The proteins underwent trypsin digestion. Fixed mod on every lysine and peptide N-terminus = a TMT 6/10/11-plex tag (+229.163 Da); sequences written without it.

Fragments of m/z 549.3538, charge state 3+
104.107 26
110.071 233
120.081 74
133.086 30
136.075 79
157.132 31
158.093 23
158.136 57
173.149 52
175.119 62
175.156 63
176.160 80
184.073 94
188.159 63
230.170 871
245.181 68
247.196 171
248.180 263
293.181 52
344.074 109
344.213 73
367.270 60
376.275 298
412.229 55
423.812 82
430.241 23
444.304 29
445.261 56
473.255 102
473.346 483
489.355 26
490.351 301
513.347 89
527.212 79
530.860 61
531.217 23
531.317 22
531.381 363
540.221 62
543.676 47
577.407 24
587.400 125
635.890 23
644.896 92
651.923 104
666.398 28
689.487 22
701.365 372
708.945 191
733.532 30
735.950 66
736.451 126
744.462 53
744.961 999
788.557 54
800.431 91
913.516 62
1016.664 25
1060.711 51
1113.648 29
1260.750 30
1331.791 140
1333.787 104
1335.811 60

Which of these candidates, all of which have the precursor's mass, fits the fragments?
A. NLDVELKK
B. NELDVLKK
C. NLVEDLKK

B; NELDVLKK.

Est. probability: 95%
Peak annotations: 376.275 -> y1, 733.532 -> y2, 367.270 -> y2^2, 423.812 -> y3^2, 473.346 -> y4^2, 1060.711 -> y5, 530.860 -> y5^2, 587.400 -> y6^2, 651.923 -> y7^2, 344.213 -> b1, 473.255 -> b2, 701.365 -> b4, 800.431 -> b5, 913.516 -> b6, 635.890 -> b7^2, 445.261 -> a2, 543.676 -> p-NH3^3, 230.170 -> cleaved tag